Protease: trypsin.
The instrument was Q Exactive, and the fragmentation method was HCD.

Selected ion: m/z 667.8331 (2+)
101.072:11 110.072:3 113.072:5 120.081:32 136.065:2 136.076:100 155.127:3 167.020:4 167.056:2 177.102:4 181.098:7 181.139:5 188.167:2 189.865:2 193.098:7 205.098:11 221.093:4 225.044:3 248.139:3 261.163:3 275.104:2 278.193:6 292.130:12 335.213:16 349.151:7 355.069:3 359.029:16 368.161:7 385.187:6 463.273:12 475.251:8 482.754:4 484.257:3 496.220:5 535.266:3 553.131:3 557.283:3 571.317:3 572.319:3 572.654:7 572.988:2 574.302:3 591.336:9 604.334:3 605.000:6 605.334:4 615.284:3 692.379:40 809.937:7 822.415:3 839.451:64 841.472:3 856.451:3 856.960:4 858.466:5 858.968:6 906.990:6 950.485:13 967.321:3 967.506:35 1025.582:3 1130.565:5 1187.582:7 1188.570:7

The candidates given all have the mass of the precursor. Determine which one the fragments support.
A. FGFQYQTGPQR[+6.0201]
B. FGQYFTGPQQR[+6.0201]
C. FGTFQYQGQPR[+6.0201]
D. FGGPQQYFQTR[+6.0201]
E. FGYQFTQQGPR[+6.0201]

Best fit: E
Number of matched b and y ions: 6 for A, 8 for B, 7 for C, 5 for D and 14 for E.

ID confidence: almost certain, 99%
Peak labels: 136.076 is Y immonium | 839.451 is y7 | 692.379 is y6 | 967.506 is y8 | 120.081 is F immonium | 335.213 is y3 | 950.485 is y8-NH3 | 292.130 is internal YQ | 463.273 is y4 | 205.098 is b2 | 101.072 is Q immonium | 591.336 is y5 | 475.251 is y8-H2O 2+ | 368.161 is b3 | 349.151 is internal GYQ | 193.098 is internal GY-CO | 1187.582 is y10 | 278.193 is y2 | 496.220 is b4 | 181.139 is y1 | 1130.565 is y9 | 221.093 is internal GY | 177.102 is a2 | 261.163 is y2-NH3 | 484.257 is y8 2+ | 574.302 is y5-NH3 | 822.415 is y7-NH3